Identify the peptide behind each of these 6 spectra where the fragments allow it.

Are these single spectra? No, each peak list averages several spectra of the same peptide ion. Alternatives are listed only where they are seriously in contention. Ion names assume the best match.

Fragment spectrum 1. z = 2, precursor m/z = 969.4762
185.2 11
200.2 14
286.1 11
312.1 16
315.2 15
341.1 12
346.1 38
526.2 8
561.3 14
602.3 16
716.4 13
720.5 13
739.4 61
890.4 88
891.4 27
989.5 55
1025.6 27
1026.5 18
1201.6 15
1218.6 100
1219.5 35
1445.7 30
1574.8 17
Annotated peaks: 716.4 = y6; 890.4 = y8; 989.5 = y9; 1218.6 = y11; 1445.7 = y13; 1574.8 = y14; 720.5 = b6; 286.1 = y2-H2O; 1201.6 = y11-NH3; 346.1 = b3-H2O; 891.4 = y8+i; 1219.5 = y11+i
Peptide call: YTVENLNDVSSDALLER
Assignment confidence: probable
Backbone bonds with an ion: 6 of 16

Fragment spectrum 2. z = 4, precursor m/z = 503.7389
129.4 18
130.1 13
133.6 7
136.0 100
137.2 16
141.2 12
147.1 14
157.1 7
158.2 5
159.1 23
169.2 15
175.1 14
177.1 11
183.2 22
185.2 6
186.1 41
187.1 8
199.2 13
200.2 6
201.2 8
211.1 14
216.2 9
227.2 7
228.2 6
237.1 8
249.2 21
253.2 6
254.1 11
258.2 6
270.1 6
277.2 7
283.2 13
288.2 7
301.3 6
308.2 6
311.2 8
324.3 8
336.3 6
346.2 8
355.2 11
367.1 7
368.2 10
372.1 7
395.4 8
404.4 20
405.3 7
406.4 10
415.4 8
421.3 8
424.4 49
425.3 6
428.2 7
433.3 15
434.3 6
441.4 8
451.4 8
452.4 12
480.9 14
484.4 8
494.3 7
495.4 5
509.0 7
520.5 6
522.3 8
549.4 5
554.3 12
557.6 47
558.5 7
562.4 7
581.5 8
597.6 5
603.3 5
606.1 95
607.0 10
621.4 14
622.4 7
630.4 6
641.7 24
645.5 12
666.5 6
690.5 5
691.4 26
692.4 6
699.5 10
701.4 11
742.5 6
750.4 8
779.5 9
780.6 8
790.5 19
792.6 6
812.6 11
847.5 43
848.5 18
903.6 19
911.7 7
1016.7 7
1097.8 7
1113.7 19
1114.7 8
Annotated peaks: 147.1 = y1; 355.2 = y3; 484.4 = y4; 621.4 = y5; 311.2 = y5²⁺; 750.4 = y6; 847.5 = y7; 480.9 = y8²⁺; 562.4 = y9²⁺; 288.2 = b2; 451.4 = b3; 522.3 = b4; 742.5 = b6; 201.2 = y2-NH3; 433.3 = b3-H2O; 424.4 = y10³⁺ or y7²⁺; 136.0 = Imm-Y; 159.1 = Imm-W; 622.4 = y5+i; 848.5 = y7+i
Peptide call: WTYAYGFYLPEHEHAK
Assignment confidence: confident
Backbone bonds with an ion: 12 of 15

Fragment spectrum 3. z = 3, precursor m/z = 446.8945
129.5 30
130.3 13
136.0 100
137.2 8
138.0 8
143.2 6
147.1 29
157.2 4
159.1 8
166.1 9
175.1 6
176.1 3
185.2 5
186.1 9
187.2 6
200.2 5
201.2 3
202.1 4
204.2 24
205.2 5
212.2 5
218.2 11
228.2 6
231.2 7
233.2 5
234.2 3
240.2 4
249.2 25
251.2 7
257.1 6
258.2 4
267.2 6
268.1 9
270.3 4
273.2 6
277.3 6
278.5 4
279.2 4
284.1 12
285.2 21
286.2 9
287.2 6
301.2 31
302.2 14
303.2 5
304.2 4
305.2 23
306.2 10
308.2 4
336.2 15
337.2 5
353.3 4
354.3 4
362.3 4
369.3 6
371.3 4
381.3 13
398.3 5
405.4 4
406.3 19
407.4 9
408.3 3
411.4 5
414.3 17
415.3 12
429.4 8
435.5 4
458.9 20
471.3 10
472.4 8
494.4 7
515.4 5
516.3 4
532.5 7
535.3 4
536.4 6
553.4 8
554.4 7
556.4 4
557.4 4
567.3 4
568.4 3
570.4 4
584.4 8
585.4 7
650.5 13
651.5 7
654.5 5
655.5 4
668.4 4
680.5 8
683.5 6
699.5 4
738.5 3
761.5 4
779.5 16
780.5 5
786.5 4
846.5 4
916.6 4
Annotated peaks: 147.1 = y1; 204.2 = y2; 305.2 = y3; 406.3 = y4; 553.4 = y5; 668.4 = y6; 301.2 = b2; 414.3 = b3; 471.3 = b4; 584.4 = b5; 336.2 = b6²⁺; 786.5 = b7; 186.1 = y2-H2O; 535.3 = y5-H2O; 273.2 = a2; 136.0 = Imm-Y
Peptide call: YHLGLSN(deam)FTTGK
Assignment confidence: confident
Backbone bonds with an ion: 10 of 11

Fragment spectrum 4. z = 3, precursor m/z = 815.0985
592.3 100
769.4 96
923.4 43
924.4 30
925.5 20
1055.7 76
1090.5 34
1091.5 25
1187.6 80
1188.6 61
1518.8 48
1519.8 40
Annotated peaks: 769.4 = y7; 1090.5 = y10; 1187.6 = y11; 1518.8 = y14; 1055.7 = y20²⁺; 1188.6 = y11+i; 1519.8 = y14+i
Peptide call: VSFPPVQAVPSFPSSFPHLFAGK
Assignment confidence: possible

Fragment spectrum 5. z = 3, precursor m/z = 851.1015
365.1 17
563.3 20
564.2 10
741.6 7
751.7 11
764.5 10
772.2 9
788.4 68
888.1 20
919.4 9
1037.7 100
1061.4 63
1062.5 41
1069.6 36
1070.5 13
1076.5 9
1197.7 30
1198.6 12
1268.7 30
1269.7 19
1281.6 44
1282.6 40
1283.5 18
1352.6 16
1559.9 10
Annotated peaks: 1069.6 = y10; 1197.7 = y11; 1268.7 = y12; 1559.9 = y15; 888.1 = y17²⁺; 1037.7 = y20²⁺; 365.1 = b4; 741.6 = b15²⁺; 563.3 = a6; 1070.5 = y10+i; 1198.6 = y11+i; 1269.7 = y12+i
Peptide call: YGSGILGEQSPGHAQAPAVEVQSLR
Assignment confidence: probable
Backbone bonds with an ion: 7 of 24

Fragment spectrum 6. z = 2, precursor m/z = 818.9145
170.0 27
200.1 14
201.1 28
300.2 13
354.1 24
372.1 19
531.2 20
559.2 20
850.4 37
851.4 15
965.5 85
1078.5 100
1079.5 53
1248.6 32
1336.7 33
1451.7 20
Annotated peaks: 850.4 = y7; 965.5 = y8; 1078.5 = y9; 1248.6 = y11; 559.2 = b5; 372.1 = b3-NH3; 531.2 = a5; 851.4 = y7+i; 1079.5 = y9+i
Peptide call: WDSGLLDDTFNLLK
Assignment confidence: probable
Backbone bonds with an ion: 4 of 13

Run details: The analysed material came from Zea mays. The fragments were produced by HCD. Fragments were measured at unit resolution, so match them within 0.5 m/z.